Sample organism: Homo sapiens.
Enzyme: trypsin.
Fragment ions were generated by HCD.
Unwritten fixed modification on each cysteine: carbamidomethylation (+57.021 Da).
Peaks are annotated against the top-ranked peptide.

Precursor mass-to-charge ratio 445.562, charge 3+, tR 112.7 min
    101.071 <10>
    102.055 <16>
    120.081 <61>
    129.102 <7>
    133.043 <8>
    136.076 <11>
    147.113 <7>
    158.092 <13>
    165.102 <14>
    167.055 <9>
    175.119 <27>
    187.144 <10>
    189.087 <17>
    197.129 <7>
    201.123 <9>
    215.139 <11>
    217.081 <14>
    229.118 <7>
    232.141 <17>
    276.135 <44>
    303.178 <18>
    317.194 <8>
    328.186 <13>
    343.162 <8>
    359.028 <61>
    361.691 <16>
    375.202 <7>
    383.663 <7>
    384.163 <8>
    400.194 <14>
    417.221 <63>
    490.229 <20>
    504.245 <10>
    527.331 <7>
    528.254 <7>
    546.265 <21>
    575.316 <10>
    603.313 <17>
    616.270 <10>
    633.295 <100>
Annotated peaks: 101.07 = immonium Q, 102.06 = immonium E, 120.08 = immonium F, 158.09 = y1-NH3, 175.12 = y1, 189.09 = int SE-CO, 201.12 = int DL-CO, 217.08 = int SE, 229.12 = int DL, 232.14 = y2, 276.14 = b2, 303.18 = y3, 328.19 = int VDL, 343.16 = int QVD, 375.20 = b3, 400.19 = y4-NH3, 417.22 = y4, 490.23 = b4, 528.25 = y5-H2O, 546.27 = y5, 575.32 = a5, 603.31 = b5, 616.27 = y6-NH3, 633.30 = y6
Best hit: FQVDLVSENAGR
Reliability: secure, 99%
Modified residues: none
Chemical formula: C57H91N17O20
Share of listed intensity explained: 73%
Bonds covered: 10 of 11
From protein: Solute carrier family 12 member 2 (SLC12A2, P55011)
Neutral mass: 1333.664 Da